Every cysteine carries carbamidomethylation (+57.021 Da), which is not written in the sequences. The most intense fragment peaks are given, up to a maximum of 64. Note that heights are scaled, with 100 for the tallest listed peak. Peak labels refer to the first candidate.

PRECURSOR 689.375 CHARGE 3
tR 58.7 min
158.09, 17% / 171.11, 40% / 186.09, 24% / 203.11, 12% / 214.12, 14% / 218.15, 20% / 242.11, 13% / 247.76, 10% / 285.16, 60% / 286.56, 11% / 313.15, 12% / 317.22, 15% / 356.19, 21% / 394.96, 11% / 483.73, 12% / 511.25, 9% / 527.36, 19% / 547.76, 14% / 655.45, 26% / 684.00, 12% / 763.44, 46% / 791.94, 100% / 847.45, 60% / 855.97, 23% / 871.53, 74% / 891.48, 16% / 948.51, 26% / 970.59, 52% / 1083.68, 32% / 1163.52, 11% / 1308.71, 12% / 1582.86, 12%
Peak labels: 218.15 y2 | 317.22 y3 | 527.36 y5 | 655.45 y6 | 871.53 y8 | 970.59 y9 | 1083.68 y10 | 763.44 y14++ | 1582.86 y15 | 791.94 y15++ | 855.97 y16++ | 891.48 y17++ | 948.51 y18++ | 171.11 b2 | 285.16 b3 | 356.19 b4 | 847.45 y16-NH3++ | 158.09 int(NA-CO) | 186.09 int(NA) | 214.12 int(VN)
Putative IDs: {"AVNAQGPSEELVTDKPIVAK": 0.99}
Monoisotopic mass: 2065.1055 Da
Matched intensity: 83%
Bond coverage: 12 of 19
Neutral mass: 2065.103 Da

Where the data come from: Organisms in this study: Ramazzottius varieornatus and Hypsibius exemplaris. Conditions of this sample: material: storage cells; treatment: starved 48 h. The protease used was trypsin. Spectra from Orbitrap Exploris 480, fragmentation method HCD.